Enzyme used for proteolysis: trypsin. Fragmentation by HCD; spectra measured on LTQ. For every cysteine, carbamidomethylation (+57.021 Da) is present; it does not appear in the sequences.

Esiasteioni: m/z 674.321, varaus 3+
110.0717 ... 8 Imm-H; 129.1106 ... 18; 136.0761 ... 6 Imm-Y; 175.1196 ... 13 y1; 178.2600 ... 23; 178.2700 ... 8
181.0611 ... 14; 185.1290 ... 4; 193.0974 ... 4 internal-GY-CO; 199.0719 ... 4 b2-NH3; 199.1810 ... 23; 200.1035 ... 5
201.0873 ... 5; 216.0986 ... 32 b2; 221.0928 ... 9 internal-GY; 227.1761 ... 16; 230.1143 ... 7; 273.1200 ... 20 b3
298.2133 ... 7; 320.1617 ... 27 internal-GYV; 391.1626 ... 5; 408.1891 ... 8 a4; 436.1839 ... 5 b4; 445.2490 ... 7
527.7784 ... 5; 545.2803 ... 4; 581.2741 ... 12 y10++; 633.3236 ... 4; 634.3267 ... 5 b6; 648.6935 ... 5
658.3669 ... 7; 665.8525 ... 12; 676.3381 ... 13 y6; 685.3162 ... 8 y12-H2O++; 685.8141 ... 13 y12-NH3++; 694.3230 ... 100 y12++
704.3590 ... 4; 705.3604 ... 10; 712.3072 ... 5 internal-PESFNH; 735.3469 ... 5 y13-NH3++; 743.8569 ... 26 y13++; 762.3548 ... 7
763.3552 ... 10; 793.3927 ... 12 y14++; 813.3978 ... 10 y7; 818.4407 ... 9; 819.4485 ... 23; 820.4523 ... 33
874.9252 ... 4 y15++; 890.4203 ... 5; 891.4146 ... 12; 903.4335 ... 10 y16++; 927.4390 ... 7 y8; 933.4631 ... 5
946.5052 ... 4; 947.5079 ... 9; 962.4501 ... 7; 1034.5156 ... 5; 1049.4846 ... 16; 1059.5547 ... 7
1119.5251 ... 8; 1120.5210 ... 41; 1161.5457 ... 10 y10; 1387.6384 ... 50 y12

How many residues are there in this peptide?
The peptide has 18 residues.

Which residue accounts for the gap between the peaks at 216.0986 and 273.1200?
The match is glycine (G): gap 57.0214, residue mass 57.0215.

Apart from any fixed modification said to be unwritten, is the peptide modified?
Negative.

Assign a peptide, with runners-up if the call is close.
{"SQGYVVPESFNHGTSQQR": "99%"}

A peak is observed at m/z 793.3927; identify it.
That's y14++ at m/z 793.3927, in other words the last 14 residues (VVPESFNHGTSQQR), charge 2+.

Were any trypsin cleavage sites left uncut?
None were missed.

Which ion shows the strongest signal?
mz=694.3230; ion=y12++; description=the last 12 residues (PESFNHGTSQQR), charge 2+